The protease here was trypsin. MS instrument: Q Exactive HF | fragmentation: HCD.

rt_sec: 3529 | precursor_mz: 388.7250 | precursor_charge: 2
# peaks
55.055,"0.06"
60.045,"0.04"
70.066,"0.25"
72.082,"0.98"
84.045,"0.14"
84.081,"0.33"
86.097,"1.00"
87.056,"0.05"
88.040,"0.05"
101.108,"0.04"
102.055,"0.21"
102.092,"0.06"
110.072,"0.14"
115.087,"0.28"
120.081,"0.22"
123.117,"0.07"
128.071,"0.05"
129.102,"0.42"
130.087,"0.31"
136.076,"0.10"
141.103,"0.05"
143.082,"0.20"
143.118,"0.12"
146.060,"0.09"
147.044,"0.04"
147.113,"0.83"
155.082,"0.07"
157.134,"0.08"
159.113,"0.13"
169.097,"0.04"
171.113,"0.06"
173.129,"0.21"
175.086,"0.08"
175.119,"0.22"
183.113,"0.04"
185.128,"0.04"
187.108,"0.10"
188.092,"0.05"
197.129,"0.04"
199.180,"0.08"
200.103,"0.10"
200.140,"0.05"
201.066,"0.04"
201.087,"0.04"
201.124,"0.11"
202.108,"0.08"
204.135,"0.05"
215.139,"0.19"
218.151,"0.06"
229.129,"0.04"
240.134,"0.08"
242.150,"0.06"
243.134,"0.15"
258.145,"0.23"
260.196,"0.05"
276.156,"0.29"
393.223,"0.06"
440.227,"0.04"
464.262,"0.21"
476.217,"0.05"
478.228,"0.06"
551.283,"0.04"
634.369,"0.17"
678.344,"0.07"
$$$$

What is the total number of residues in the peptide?
The peptide has 8 residues.

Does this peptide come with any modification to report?
Negative.

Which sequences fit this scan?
{"AAGLAFAR": "secure, 98%"}

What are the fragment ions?
y1	175.119
y3	393.223
y4	464.262
y6	634.369
b2	143.082
b3	200.103
y2-NH3	229.129
a2	115.087
internal-AGL	242.150
imm(L/I)	86.097
imm(F)	120.081